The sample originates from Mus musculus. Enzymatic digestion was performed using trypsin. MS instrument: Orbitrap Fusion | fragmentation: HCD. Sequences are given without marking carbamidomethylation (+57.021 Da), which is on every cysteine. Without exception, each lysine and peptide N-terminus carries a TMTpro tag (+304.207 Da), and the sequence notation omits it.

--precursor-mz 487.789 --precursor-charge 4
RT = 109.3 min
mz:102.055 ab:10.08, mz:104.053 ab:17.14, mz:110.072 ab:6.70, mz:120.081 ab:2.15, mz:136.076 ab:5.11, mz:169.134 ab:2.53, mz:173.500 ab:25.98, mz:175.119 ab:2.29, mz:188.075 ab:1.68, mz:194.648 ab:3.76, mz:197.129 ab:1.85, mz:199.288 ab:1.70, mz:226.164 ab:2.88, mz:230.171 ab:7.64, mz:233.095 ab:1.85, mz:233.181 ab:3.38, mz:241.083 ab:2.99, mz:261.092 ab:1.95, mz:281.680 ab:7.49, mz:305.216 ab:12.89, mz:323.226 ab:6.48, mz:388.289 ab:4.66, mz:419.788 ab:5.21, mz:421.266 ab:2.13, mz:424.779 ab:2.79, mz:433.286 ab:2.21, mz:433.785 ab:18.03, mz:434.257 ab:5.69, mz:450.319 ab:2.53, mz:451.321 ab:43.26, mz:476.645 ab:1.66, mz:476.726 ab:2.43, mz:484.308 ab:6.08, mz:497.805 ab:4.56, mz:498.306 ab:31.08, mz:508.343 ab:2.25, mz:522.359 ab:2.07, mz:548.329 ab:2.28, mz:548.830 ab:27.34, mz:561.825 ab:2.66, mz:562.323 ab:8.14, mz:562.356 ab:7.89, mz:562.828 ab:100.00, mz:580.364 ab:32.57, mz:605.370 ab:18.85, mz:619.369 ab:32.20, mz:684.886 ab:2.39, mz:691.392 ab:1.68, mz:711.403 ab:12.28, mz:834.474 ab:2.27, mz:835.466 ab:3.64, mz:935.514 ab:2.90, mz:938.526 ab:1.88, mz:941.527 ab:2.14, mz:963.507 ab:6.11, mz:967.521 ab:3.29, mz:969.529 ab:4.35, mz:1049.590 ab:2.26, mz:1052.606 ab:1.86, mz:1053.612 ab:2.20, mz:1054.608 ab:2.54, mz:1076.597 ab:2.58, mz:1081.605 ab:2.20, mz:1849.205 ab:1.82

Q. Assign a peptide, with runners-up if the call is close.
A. EKEELMEK [0.99]

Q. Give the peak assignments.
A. imm. E at 102.055, imm. M at 104.053, y1++ at 226.164, internal-ME-CO at 233.095, internal-ME at 261.092, y2-H2O++ at 281.680, whole tag at 305.216, b2-H2O++ at 424.779, b2++ at 433.785, b1 at 434.257, y1 at 451.321, b3++ at 498.306, y2-H2O at 562.356, b4++ at 562.828, y2 at 580.364, b5++ at 619.369, b6++ at 684.886, internal-KEE at 691.392, y3 at 711.403, y5-H2O at 935.514

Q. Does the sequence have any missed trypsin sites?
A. Number missed: 1, directly after K2.

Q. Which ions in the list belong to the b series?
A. b1, b2, b3, b4, b5 and b6.

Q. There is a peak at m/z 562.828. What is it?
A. m/z 562.828 is due to b4++, that is, the first 4 residues (EKEE), charge 2+.

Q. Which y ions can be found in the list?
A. y1, y2 and y3.